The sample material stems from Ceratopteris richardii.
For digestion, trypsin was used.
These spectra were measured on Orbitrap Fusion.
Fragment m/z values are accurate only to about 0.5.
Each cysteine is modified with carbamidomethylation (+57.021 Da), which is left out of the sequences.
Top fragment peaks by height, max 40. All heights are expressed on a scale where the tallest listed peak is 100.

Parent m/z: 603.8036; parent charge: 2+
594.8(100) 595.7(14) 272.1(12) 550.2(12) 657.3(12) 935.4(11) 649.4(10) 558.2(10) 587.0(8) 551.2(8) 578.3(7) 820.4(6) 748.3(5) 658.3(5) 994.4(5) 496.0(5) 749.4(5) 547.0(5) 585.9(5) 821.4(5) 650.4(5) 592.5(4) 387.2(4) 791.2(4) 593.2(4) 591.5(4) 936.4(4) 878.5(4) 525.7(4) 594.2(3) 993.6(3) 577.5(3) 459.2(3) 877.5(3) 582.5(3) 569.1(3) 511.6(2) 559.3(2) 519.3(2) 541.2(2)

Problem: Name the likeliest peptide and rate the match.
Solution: SELEVVYDPR
Reliability: confident, 99%

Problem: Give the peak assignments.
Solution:
mz,ion
272.1,y2
387.2,y3
459.2,b4
550.2,y4
558.2,b5
559.3,b5 isotope
594.8,prec-H2O++
649.4,y5
650.4,y5 isotope
657.3,b6
658.3,b6 isotope
748.3,y6
820.4,b7
877.5,y7
935.4,b8
936.4,b8 isotope

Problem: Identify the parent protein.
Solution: 4-(cytidine 5'-diphospho)-2-C-methyl-D-erythritol kinase (KP509_20G004600, A0A8T2SEP5), residues 49 to 58.

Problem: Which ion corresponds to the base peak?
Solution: The ion prec-H2O++ gives the peak at m/z 594.8; it corresponds to the whole peptide after loss of water.

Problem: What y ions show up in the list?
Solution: y2, y3, y4, y5, y6 and y7.

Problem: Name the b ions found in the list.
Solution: b4, b5, b6, b7 and b8.